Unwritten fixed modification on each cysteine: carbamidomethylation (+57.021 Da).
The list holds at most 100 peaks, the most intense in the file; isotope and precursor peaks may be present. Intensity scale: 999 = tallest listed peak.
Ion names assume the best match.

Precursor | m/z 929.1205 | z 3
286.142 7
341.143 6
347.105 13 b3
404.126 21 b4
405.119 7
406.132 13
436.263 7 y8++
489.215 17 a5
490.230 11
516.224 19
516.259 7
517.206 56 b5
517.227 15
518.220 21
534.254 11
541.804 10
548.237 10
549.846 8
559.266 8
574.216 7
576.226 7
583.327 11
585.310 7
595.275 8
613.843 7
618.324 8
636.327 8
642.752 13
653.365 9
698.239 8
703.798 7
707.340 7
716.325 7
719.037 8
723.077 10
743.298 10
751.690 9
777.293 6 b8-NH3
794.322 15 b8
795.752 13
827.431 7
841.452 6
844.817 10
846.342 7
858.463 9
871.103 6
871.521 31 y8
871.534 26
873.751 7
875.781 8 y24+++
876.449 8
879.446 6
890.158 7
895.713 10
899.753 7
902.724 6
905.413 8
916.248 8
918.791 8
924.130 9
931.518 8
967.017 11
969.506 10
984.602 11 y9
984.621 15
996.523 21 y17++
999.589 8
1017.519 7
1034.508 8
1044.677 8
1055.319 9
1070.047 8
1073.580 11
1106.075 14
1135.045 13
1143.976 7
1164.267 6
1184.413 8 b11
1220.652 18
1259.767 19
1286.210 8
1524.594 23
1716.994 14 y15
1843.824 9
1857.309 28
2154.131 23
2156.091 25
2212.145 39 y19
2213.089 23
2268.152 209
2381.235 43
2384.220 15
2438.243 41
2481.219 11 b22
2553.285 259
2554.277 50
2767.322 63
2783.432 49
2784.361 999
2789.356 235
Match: CAN(deam)GIGGYCDN(deam)VLEYLLPDKLLGTK
Reliability: 65%
Close rivals: CAN(deam)GIGGYCDNVLEYLLPDKLLGTK picked at isotope +1 (25%)
Deamidation and a 13C precursor both add about 1 Da.
Measured neutral mass: 2784.340 Da

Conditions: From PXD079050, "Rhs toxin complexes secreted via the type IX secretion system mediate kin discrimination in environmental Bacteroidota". The origin of the sample is Chryseobacterium nematophagum. The sample: material: culture supernatant (secreted proteins); genotype: wild type; time: overnight culture; extract: TCA precipitation. Protease for the digest: trypsin. Data acquired on timsTOF HT.